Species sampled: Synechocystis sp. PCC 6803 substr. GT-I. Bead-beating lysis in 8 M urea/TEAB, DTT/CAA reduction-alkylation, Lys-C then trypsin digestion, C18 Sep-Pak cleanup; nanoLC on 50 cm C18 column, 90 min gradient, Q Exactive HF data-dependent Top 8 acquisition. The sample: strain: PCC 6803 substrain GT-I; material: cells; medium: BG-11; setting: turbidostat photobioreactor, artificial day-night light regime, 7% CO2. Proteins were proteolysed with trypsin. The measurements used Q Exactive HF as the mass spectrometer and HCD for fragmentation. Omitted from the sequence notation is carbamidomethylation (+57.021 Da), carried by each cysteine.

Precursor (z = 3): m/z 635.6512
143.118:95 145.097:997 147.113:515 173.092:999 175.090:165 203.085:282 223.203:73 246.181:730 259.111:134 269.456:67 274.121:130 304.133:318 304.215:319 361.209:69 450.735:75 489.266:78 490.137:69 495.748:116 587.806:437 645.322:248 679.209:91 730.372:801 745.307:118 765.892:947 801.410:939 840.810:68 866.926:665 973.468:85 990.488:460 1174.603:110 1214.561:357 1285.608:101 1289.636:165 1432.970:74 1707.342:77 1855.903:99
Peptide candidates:
- TAMAAGIDAIN(+0.98)RTEGADVK: 90%
Mods: deamidation on N11
Molecular formula: C78H133N23O30S
Precursor mass error: +0.4 ppm
Matched intensity: 84%
Backbone bonds with an ion: 11 of 18
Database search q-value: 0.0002
Source protein: Carboxysome shell protein CcmK4 (ccmK4, P73407)
Location: 57-75
Measured neutral mass: 1903.932 Da
Peak annotations: 145.10 a(2)+; 147.11 y(1)+; 173.09 b(2)+; 175.09 AM-CO internal; 203.09 AM internal; 246.18 y(2)+; 274.12 AMA internal; 304.13 b(3)+; 361.21 y(3)+; 489.27 y(5)+; 495.75 y(9)++; 587.81 y(11)++; 645.32 y(12)++; 730.37 y(14)++; 765.89 y(15)++; 801.41 y(16)++; 866.93 y(17)++; 973.47 y(9)-NH3+; 990.49 y(9)+; 1174.60 y(11)+; 1289.64 y(12)+